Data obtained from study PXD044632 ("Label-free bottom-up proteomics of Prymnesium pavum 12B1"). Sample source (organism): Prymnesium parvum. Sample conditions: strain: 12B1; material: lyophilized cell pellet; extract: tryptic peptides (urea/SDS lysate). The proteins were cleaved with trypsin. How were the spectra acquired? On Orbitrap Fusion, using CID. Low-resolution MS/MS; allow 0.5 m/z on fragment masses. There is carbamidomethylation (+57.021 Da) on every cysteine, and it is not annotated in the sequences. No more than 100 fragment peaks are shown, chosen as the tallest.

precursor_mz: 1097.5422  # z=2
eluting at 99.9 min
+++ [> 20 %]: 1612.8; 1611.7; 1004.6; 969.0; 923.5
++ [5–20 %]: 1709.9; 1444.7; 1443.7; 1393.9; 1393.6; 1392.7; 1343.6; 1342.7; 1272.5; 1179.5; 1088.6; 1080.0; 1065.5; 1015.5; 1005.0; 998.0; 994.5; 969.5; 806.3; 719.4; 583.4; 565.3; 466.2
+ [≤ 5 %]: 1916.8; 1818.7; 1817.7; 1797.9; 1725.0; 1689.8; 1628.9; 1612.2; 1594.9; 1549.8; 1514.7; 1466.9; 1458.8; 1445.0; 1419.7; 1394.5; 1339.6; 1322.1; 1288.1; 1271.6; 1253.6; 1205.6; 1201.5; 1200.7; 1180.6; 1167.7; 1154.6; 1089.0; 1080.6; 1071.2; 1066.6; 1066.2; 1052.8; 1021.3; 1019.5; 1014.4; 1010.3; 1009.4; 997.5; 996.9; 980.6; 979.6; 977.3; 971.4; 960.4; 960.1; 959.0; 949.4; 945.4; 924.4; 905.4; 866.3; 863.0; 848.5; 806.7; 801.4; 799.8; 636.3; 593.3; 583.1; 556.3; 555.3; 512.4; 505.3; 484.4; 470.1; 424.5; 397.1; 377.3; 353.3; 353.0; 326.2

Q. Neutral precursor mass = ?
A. Neutral mass = 2 × (m/z − 1.00728) = 2193.070 Da.

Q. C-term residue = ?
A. Lysine [K].

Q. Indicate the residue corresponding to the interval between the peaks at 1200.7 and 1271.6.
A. The gap is 70.9, which matches alanine (A), residue mass 71.0.

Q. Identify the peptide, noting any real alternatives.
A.
1. VSAPDLPATYNAAGFDQVVMK: 0.99

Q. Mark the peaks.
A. 377.3: y3, 555.3: a6, 565.3: b6-H2O, 583.4: b6, 719.4: y6, 848.5: y7-H2O, 863.0: y16++, 905.4: y8-H2O, 923.5: y8, 924.4: y8 isotope, 969.0: y18++, 994.5: y9, 997.5: b10-H2O, 1004.6: y19++, 1015.5: b10, 1065.5: y10, 1179.5: y11, 1180.6: y11 isotope, 1200.7: b12, 1201.5: b12 isotope, 1253.6: b13-H2O, 1271.6: b13, 1342.7: y12, 1343.6: y12 isotope, 1443.7: y13, 1444.7: y13 isotope, 1458.8: b15-NH3, 1514.7: y14, 1611.7: y15

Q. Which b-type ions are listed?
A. b6, b10, b12 and b13.